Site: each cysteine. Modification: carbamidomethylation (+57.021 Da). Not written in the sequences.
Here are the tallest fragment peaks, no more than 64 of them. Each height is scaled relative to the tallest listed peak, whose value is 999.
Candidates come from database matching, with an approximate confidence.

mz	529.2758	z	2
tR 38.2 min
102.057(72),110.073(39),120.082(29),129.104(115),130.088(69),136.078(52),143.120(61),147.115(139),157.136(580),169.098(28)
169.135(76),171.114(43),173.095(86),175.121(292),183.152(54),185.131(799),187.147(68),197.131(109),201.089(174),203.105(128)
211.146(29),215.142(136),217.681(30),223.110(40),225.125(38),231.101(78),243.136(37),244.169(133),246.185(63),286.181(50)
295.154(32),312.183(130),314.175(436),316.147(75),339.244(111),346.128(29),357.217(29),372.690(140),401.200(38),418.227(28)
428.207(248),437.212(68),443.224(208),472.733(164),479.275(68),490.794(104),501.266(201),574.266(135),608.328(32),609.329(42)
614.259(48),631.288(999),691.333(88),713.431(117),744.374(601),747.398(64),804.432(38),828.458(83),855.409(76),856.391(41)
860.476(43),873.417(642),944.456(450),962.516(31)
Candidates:
1) IAELGMMHR [high]
Elemental formula: C44H76N14O12S2
Mass error: +15.3 ppm
Share of listed intensity explained: 74%
Bonds covered: 8 of 8
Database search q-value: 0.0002
Observed mass: 1056.537 Da
Fragment assignments: 175.121 (y1); 312.183 (y2); 443.224 (y3); 574.266 (y4); 631.288 (y5); 316.147 (y5²⁺); 744.374 (y6); 372.690 (y6²⁺); 873.417 (y7); 437.212 (y7²⁺); 944.456 (y8); 472.733 (y8²⁺); 185.131 (b2); 314.175 (b3); 295.154 (y2-NH3); 614.259 (y5-NH3); 855.409 (y7-H2O); 856.391 (y7-NH3); 428.207 (y7-H2O²⁺); 157.136 (a2); 286.181 (a3); 143.120 (int(LG-CO)); 171.114 (int(LG)); 173.095 (int(AE-CO)); 201.089 (int(AE)); 215.142 (int(EL-CO)); 225.125 (int(EL-H2O)); 243.136 (int(EL)); 102.057 (immonium E); 110.073 (immonium H)

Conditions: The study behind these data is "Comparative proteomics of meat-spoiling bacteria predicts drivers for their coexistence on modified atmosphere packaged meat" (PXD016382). Experimental condition: material: bacterial cells; medium: meat simulation medium; time: exponential growth phase. Protein cleavage by trypsin. Instrument and fragmentation method: Q Exactive HF-X, HCD.